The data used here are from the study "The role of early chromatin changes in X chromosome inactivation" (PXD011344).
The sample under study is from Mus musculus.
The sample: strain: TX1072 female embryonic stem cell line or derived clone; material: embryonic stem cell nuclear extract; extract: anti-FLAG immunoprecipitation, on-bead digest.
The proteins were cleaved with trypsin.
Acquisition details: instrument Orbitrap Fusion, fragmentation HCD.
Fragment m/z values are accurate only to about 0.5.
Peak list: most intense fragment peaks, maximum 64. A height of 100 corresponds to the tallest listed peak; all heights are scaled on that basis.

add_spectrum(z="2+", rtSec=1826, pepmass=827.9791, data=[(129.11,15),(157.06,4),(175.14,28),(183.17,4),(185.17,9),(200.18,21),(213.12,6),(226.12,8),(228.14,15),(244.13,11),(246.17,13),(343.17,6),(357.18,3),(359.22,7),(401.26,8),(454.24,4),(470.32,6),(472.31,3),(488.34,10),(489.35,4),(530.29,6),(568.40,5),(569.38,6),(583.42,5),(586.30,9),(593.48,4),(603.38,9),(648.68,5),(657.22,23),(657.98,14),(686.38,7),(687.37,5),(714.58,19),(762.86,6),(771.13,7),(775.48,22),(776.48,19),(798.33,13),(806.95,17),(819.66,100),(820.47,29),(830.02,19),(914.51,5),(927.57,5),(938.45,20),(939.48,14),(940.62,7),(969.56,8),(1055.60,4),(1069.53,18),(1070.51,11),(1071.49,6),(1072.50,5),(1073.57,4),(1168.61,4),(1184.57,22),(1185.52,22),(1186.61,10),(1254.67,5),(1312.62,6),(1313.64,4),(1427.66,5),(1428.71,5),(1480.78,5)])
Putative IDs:
- LVEQLKEERELLR, probability 99%
Error: +1.4 ppm | Explained intensity: 22% | Bond coverage: 7 of 12 | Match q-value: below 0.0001 | Source protein: Luc7-like protein 3 (Luc7l3, Q5SUF2) | Taxon: Mus musculus | Stretches of unproven order: L1-V2, E3-Q4, K6-E8
Peak annotations: y1 (175.14); y9 (1185.52); y6-17 (798.33); y9 isotope (1186.61); a2 (185.17); y3 (401.26); b8 (969.56); y5 (686.38); b2 (213.12); b4 (470.32); y4 (530.29); y7-17 (927.57); b12 (1480.78); b5 (583.42); b10 (1254.67); y8-17 (1055.60); y9-17 (1168.61); y1-18 (157.06); y9^2+ (593.48)